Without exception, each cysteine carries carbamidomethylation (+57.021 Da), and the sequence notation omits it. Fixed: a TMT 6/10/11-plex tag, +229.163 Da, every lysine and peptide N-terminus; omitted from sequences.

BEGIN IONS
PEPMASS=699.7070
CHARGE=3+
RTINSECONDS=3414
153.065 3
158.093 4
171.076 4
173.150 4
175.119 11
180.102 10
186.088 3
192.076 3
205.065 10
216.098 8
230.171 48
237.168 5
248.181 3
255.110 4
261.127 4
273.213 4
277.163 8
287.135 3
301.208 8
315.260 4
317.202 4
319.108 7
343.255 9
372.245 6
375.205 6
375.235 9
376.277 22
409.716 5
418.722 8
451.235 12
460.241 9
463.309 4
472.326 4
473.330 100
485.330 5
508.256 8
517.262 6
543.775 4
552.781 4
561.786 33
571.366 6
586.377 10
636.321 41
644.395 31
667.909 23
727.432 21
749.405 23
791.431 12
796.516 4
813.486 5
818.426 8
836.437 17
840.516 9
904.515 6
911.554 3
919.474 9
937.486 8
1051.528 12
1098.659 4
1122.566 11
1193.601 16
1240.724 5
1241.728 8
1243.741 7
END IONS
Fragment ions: 376.28: y1 | 473.33: y2 | 237.17: y2^2 | 644.40: y4 | 791.43: y5 | 904.52: y6 | 317.20: b1 | 636.32: b4 | 749.41: b5 | 836.44: b6 | 937.49: b7 | 1051.53: b8 | 1122.57: b9 | 1193.60: b10 | 727.43: y5-CH4SO | 840.52: y6-CH4SO | 911.55: y7-CH4SO | 818.43: b6-H2O | 919.47: b7-H2O | 158.09: internal NA-CO | 186.09: internal NA | 205.07: internal M[Oxidation]G | 216.10: internal TN | 261.13: internal IM[Oxidation] | 287.14: internal TNA | 319.11: internal M[Oxidation]GN | 230.17: cleaved tag
Putative IDs: {"SFGDLSTNAAIM[Oxidation]GNPK": 0.99}
Mods: oxidation on M12 | Molecular formula: C85[13C]8H151N21[15N]2O29S | Theoretical neutral mass: 2096.0978 Da | Error: +0.7 ppm | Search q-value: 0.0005 | Observed mass: 2096.099 Da | Peptide ends: one end was not made by the enzyme

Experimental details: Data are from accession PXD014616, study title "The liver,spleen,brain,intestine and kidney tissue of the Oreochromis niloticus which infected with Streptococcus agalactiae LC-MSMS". Origin (species): Oreochromis niloticus niloticus. Proteins were proteolysed with trypsin. Peptides were fragmented with HCD and the spectra were recorded on Q Exactive.